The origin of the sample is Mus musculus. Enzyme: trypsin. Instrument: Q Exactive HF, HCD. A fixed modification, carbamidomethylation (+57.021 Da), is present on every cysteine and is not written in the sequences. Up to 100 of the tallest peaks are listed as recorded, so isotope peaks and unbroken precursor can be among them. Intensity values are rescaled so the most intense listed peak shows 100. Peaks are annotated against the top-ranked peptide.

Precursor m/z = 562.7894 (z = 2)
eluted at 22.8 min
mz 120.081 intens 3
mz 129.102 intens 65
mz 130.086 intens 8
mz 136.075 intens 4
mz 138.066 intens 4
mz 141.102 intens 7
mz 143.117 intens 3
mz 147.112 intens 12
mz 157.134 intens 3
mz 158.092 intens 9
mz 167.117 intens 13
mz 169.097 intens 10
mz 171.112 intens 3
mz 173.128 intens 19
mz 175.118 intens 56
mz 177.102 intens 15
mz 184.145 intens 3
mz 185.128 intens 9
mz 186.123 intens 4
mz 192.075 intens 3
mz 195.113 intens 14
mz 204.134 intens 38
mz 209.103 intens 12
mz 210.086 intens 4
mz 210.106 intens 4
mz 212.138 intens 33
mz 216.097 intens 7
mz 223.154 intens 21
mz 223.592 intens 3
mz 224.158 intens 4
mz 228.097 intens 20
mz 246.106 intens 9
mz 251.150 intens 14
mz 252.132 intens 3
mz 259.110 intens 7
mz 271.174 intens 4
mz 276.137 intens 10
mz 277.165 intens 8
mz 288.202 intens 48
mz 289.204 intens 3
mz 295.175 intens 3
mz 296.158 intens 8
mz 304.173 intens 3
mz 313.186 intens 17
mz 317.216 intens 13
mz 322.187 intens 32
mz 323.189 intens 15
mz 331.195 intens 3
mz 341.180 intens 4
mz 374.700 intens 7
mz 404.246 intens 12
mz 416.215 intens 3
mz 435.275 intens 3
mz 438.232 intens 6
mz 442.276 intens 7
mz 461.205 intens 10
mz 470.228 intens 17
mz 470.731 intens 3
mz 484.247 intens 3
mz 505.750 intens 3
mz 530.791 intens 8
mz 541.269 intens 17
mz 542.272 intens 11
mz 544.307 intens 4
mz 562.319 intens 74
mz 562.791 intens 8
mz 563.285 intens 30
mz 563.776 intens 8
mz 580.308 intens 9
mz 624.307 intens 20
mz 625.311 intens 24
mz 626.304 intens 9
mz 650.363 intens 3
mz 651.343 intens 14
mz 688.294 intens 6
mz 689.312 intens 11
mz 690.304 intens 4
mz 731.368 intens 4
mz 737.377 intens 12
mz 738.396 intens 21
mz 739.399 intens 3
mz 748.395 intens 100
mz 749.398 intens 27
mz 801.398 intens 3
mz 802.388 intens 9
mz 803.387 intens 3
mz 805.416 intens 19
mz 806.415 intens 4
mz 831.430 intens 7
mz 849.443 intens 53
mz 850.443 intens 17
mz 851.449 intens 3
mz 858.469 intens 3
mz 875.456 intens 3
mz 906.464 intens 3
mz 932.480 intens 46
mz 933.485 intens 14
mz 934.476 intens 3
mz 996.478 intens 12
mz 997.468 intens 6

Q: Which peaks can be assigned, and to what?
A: 175.118 y1 +R; 288.202 y2 +I; 580.308 y4 +YE; 651.343 y5 +A; 748.395 y6 +P; 374.700 y6^2; 849.443 y7 +T; 996.478 y8 +M(ox); 276.137 b2 +KM(ox); 158.092 y1-NH3; 271.174 y2-NH3; 731.368 y6-NH3; 831.430 y7-H2O; 932.480 y8-CH4SO; 212.138 b2-CH4SO; 259.110 b2-NH3; 313.186 b3-CH4SO; 530.791 precursor-CH4SO^2; 562.791 precursor^2; 461.205 int. PAYE; 136.075 immonium Y; 289.204 y2+i; 749.398 y6+i; 850.443 y7+i; 851.449 y7+2i; 933.485 y8-CH4SO+i

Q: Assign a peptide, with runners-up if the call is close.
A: KM(ox)TPAYEIR
Confidence: confident